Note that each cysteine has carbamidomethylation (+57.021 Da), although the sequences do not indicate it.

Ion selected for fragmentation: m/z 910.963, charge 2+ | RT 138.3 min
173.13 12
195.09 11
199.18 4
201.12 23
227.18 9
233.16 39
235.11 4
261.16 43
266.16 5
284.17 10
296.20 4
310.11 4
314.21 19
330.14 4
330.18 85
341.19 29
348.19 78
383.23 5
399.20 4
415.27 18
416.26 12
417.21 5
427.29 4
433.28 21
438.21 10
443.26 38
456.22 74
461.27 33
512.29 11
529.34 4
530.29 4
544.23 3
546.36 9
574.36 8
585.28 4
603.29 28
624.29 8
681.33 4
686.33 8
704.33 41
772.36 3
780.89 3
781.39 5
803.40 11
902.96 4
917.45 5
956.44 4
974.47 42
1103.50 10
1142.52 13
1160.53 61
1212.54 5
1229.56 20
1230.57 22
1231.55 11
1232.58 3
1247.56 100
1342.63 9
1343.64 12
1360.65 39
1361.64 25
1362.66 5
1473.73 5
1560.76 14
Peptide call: IFSLLSGEGNVTFN[Deamidated]GHK - near certain
Mods: deamidation on N14
Bonds covered: 14 of 16
Protein match: WD repeat-containing protein 3 (WDR3, Q9UNX4)
Order not shown by the fragments: I1-F2, H16-K17
Marked peaks: y12+ 1247.56 | b3-H2O+ 330.18 | b3+ 348.19 | y4+ 456.22 | y11+ 1160.53 | b2+ 261.16 | y9+ 974.47 | y6+ 704.33 | a2+ 233.16 | y13+ 1360.65 | b4-H2O+ 443.26 | b4+ 461.27 | y3+ 341.19 | y5+ 603.29 | internal SL 201.12 | y12-H2O+ isotope 1230.57 | a4+ 433.28 | y12-H2O+ 1229.56 | internal SLL 314.21 | y15+ 1560.76 | y11-H2O+ 1142.52 | internal SL-CO 173.13 | y13-H2O+ isotope 1343.64 | y7+ 803.40 | internal GH 195.09 | y10+ 1103.50 | y4-H2O+ 438.21 | y2+ 284.17 | a5+ 546.36 | internal LL 227.18 | y13-H2O+ 1342.63 | b5+ 574.36 | y6-H2O+ 686.33 | y12++ 624.29 | y8+ 917.45 | y15++ isotope 781.39 | y14+ 1473.73 | y2-H2O+ 266.16 | internal FS 235.11 | internal N[Deamidated]GH 310.11 | internal SLL-H2O 296.20 | internal LL-CO 199.18 | y15++ 780.89

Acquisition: Species: Homo sapiens. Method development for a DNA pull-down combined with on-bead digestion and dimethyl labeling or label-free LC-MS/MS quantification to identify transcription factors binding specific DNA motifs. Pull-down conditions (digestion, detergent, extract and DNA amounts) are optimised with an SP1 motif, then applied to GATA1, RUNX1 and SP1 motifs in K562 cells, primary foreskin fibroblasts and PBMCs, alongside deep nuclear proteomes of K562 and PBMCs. Experimental condition: strain: K562; treatment: none (nuclear proteome); extract: nuclear extract, FASP digest; method: label-free, SAX fractionation; fraction: SAX pH 5. The sample was digested using trypsin. These are HCD spectra.